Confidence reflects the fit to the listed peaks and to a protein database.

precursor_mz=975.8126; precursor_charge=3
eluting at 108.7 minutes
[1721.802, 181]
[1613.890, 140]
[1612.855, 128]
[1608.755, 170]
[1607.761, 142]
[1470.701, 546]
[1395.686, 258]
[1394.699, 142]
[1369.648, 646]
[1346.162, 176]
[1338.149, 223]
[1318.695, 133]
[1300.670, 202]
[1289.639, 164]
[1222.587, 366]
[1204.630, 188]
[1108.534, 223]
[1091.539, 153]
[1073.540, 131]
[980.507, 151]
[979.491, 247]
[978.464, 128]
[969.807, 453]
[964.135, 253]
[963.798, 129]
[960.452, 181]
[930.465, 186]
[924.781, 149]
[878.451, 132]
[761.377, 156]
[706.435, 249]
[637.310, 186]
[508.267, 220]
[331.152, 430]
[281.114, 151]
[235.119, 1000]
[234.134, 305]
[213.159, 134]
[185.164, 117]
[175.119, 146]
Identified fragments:
- 175.119: y1
- 235.119: b2
- 331.152: b3-H2O
- 508.267: y3
- 637.310: y4
- 878.451: y6
- 960.452: b9-H2O
- 969.807: parent-H2O^3+
- 978.464: b9
- 979.491: y7
- 1073.540: b10-H2O
- 1091.539: b10
- 1108.534: y8
- 1204.630: b11
- 1222.587: y9
- 1300.670: b12-H2O
- 1346.162: y22^2+
- 1369.648: y10
- 1394.699: y23^2+
- 1470.701: y11
- 1607.761: y12
- 1608.755: y12 13C
- 1721.802: y13
Plausible peptides:
* HPNGTQETILLNHTFNETQIEWFR	secure
Theoretical neutral mass: 2924.4206 Da
Explained intensity: 68%
Backbone bonds with an ion: 15 of 23
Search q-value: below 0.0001
Order taken from the database: N3-I9, Q19-I20, W22-F23

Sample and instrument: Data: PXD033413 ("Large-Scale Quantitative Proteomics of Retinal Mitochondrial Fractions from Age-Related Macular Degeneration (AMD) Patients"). This sample is of Homo sapiens origin. Recorded for this sample: material: retinal pigment epithelium, organelle-enriched fraction; clinical group: early AMD (Minnesota Grading System stage 2). Proteolysis was carried out with trypsin. Analysis was carried out on Orbitrap Fusion Lumos.